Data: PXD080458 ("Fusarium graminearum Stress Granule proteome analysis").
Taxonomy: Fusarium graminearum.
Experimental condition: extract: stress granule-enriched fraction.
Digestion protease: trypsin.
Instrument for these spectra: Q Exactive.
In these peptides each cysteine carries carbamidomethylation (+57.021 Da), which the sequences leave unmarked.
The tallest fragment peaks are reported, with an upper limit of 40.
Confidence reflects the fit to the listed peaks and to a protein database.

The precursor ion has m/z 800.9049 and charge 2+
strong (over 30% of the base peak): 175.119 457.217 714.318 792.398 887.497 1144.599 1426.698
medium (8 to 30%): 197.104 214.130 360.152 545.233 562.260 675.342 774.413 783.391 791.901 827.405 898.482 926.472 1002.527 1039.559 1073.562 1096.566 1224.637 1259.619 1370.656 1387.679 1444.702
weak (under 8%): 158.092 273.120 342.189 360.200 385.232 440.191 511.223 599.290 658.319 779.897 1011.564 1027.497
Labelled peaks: b7 (714.318), y8 (887.497), b4 (457.217), y1 (175.119), y11 (1144.599), b14 (1426.698), parent-NH3++ (792.398), parent-H2O++ (791.901), b9 (926.472), y6 (675.342), y5 (562.260), y7 (774.413), y9 (1002.527), y10 (1073.562), b10 (1039.559), b2-NH3 (197.104), y13 (1387.679), b2 (214.130), b8 (827.405), y12 (1259.619), b12 (1224.637), y3-NH3 (360.152), y13-NH3 (1370.656), a9 (898.482), y5-NH3 (545.233), b4-NH3 (440.191), a10 (1011.564), y6-NH3 (658.319), y2-NH3 (273.120), b6 (599.290), b3 (342.189), b5-NH3 (511.223), y1-NH3 (158.092)
Peptide call: GRQDAADIVLGQSDR
Estimated confidence: 99%
Mods: none
Elemental formula: C64H109N23O25
Theoretical neutral mass: 1599.7965 Da
Explained intensity: 93%
Backbone bonds with an ion: 11 of 14
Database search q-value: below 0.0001
Observed mass: 1599.795 Da